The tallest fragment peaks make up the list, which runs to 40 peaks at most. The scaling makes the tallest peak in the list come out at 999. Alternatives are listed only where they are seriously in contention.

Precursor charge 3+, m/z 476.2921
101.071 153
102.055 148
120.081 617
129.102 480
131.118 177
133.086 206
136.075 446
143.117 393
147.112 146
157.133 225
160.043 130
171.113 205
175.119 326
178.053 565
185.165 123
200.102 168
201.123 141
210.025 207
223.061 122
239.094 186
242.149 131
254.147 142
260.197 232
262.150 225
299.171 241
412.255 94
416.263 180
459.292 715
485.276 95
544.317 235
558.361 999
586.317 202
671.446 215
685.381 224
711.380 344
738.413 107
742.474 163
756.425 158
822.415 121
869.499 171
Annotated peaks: y1 +K = 147.112 | y2 +L = 260.197 | y4 +AQ = 459.292 | y5 +V = 558.361 | y6 +I = 671.446 | y7 +A = 742.474 | b2 +GI = 171.113 | b5 +DKA = 485.276 | b6 +T = 586.317 | b7 +V = 685.381 | b8 +A = 756.425 | b9 +I = 869.499 | y1-H2O = 129.102 | b8-H2O = 738.413 | a2 = 143.117 | internal VAQ = 299.171 | internal IVAQ = 412.255 | immonium Q = 101.071
Suggested sequence: GIDKATVAIVAQLK
Confidence: confident
Modified residues: none; Formula: C64H115N17O19; Theoretical neutral mass: 1425.8555 Da; Mass error: -0.7 ppm; Matched intensity: 49%; Bonds covered: 9 of 13; Measured neutral mass: 1425.854 Da

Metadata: Proteins were cut into peptides with trypsin. The experiment used Orbitrap Fusion as its mass spectrometer. Charge deconvolution was applied to those fragments whose charge was readable.